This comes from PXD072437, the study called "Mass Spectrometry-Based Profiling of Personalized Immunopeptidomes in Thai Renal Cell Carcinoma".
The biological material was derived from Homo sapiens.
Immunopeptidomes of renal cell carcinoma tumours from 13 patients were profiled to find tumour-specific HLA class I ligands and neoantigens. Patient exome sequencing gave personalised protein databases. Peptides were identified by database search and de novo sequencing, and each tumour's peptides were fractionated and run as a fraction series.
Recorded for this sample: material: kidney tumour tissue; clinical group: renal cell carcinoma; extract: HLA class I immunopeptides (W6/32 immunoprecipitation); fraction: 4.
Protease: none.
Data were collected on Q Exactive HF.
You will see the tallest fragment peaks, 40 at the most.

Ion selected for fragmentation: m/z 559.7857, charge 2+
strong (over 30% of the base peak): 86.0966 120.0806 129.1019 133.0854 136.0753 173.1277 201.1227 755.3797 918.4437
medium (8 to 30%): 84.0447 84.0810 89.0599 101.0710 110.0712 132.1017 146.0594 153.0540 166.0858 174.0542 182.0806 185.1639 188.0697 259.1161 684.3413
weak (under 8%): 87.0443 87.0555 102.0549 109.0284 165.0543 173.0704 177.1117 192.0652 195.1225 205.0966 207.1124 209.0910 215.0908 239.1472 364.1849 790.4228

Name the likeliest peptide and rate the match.
SLYAARQYF (confidence 99%)

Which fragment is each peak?
166.0858 [y1]; 684.3413 [y5]; 755.3797 [y6]; 918.4437 [y7]; 201.1227 [b2]; 364.1849 [b3]; 790.4228 [b7]; 173.1277 [a2]; 84.0447 [Imm-Q-NH3]; 86.0966 [Imm-L/I]; 101.0710 [Imm-Q]; 120.0806 [Imm-F]; 136.0753 [Imm-Y]

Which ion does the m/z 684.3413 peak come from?
m/z: 684.3413 | Ion: y5 | Description: the last 5 residues (ARQYF), charge 1+

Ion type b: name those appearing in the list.
b2, b3 and b7.

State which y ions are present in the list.
y1, y5, y6 and y7.

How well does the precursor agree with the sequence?
The mass error is +1.1 ppm, as the calculated m/z is 559.7851.